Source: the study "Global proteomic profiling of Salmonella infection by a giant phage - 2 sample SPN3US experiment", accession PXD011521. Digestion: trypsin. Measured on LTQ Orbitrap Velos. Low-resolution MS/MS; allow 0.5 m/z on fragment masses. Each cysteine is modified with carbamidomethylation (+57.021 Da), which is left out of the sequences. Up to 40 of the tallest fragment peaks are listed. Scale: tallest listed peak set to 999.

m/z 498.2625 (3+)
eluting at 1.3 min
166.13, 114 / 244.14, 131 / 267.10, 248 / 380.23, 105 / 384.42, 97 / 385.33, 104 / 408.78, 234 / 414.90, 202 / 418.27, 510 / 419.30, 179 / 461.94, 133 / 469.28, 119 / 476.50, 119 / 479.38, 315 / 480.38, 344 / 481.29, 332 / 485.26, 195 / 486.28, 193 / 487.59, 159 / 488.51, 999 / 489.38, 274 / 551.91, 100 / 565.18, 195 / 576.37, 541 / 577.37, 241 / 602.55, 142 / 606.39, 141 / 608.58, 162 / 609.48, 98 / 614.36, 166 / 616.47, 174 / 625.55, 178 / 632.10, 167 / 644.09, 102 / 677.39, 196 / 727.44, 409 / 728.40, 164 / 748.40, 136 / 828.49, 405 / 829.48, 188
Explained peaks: 244.14 y2 or b3 | 408.78 b9++ | 485.26 b6 | 551.91 b12++ | 606.39 y5 | 616.47 b13-H2O++ or y12-H2O++ | 625.55 y12++ or b13++ | 677.39 y6 | 748.40 y7
Call: DGAAGIFLAANTFPK [0.90]
Elemental formula: C69H105N17O20
Precursor mass error: -4.4 ppm
Share of listed intensity explained: 16%
Bonds covered: 5 of 14